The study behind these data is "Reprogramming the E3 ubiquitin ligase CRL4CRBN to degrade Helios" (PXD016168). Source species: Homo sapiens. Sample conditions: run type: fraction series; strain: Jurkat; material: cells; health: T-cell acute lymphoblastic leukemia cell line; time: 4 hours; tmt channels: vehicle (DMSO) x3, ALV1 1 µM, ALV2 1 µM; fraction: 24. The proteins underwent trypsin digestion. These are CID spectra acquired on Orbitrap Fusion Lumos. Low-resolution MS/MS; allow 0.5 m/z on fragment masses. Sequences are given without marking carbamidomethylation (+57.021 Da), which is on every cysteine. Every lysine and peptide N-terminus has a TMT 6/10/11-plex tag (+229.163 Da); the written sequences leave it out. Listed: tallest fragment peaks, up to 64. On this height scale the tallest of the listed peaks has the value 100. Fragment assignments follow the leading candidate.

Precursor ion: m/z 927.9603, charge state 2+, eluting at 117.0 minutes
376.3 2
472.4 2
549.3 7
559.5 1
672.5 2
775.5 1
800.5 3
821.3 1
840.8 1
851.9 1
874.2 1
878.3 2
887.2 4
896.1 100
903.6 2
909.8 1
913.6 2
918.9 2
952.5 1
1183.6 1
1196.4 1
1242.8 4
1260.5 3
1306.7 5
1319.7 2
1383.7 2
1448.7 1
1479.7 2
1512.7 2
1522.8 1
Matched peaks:
- y5, 549.3
- b9, 1306.7
- b5, 800.5
- precursor-H2O^2, 918.9
- b6, 913.6
- b2, 472.4
- b4, 672.5
- b11, 1522.8
Hits:
1. IESIQLM[Oxidation]MDSETGR	low
2. IESIQLMM[Oxidation]DSETGR	very low
The peaks do not settle the modification site.
From protein: RNA-binding protein 39 (RBM39, Q14498)
Protein positions: 276-289